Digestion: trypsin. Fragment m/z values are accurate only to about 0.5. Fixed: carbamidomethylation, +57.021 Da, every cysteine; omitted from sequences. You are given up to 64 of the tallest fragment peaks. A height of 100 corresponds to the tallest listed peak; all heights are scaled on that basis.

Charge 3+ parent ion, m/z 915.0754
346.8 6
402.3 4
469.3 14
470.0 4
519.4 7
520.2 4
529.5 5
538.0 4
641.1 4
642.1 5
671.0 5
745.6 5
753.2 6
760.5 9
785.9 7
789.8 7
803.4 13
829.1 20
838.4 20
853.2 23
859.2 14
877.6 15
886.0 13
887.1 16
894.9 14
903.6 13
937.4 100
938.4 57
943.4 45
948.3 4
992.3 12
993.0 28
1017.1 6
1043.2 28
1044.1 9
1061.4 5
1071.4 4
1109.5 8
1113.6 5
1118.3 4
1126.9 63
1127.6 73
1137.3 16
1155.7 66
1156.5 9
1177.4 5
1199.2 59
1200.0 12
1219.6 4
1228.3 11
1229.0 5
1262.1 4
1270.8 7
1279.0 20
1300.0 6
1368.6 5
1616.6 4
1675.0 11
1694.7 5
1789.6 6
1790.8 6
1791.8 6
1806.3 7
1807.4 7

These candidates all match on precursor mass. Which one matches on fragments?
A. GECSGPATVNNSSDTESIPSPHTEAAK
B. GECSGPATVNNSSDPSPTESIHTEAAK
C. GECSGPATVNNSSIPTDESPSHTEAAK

A, peptide GECSGPATVNNSSDTESIPSPHTEAAK. In terms of matched b and y ions, the counts are 20 for A, 16 for B and 15 for C.

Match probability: 0.99
Labelled peaks:
y9	937.4
y23(2+)	1155.7
y22(2+)	1126.9
y24(2+)	1199.2
y9 iso1	938.4
y18(2+) or b19-H2O(2+)	943.4
y20(2+)	1043.2
y25(3+)	853.2
y16(2+)	829.1
y25(2+)	1279.0
b17-H2O(2+)	838.4
y11	1137.3
b18-H2O(2+)	894.9
b9	859.2
y9(2+)	469.3
b18(2+)	903.6
y17(2+)	886.0
y19(2+)	992.3
b24(2+)	1228.3
b12-H2O	1156.5
y5	519.4
b18-NH3 iso1	1790.8
b3	346.8
b18-NH3	1789.6
y7	753.2
b7-H2O	641.1